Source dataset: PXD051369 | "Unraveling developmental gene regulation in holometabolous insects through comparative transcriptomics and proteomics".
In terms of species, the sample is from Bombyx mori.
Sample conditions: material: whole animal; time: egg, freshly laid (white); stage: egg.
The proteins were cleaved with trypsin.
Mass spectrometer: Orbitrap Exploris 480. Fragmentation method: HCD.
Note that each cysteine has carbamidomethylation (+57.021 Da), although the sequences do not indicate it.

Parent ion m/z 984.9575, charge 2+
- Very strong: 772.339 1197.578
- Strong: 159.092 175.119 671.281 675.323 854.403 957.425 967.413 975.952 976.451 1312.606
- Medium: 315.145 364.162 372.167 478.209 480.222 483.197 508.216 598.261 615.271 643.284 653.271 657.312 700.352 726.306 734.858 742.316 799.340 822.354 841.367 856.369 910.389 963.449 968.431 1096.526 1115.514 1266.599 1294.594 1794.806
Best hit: GGAWERN[Deamidated]TIEASFSSAER, fairly confident
Modified residues: deamidation on N7; Formula: C83H125N25O31; Calculated monoisotopic mass: 1967.8973 Da; Mass error: +1.6 ppm; Matched intensity: 60%; Backbone bonds with an ion: 7 of 17; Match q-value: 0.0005; Order not fixed by the main ion series: G1-W4, I9-E10, A11-E17
Assigned peaks:
| m/z | ion |
|---|---|
| 772.339 | b7 |
| 1197.578 | y11 |
| 175.119 | y1 |
| 976.451 | prec-NH3^2 |
| 975.952 | prec-H2O^2 |
| 159.092 | imm(W) |
| 1312.606 | y12 |
| 854.403 | y8 |
| 657.312 | b6 |
| 1294.594 | y12-H2O |
| 734.858 | y13^2 |
| 1794.806 | b17 |
| 1115.514 | b10 |
| 483.197 | b5-H2O |
| 372.167 | b4 |
| 1096.526 | y10 |
| 315.145 | int(GAW) |